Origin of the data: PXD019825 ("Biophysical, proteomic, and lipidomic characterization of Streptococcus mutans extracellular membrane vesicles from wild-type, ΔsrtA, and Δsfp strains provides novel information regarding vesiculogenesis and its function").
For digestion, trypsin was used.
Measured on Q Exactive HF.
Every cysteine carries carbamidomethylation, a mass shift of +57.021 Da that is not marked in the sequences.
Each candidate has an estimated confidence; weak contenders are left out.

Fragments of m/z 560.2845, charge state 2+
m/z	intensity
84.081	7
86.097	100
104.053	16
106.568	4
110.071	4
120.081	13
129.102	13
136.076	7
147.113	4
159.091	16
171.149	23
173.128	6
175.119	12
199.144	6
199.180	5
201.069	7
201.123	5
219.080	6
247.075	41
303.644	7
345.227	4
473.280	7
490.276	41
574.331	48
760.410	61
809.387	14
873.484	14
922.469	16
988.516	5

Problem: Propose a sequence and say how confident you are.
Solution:
* MDIWTQLGR (confidence 99%)

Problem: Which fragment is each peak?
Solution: 86.097 (imm(L/I)) | 104.053 (imm(M)) | 159.091 (imm(W)) | 175.119 (y1) | 219.080 (a2) | 247.075 (b2) | 345.227 (y3) | 473.280 (y4) | 574.331 (y5) | 760.410 (y6) | 873.484 (y7) | 988.516 (y8)

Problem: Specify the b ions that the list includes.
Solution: b2.

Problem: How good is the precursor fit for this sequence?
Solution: Theoretical m/z 560.2844; mass error +0.2 ppm.

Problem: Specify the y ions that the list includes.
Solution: y1, y3, y4, y5, y6, y7 and y8.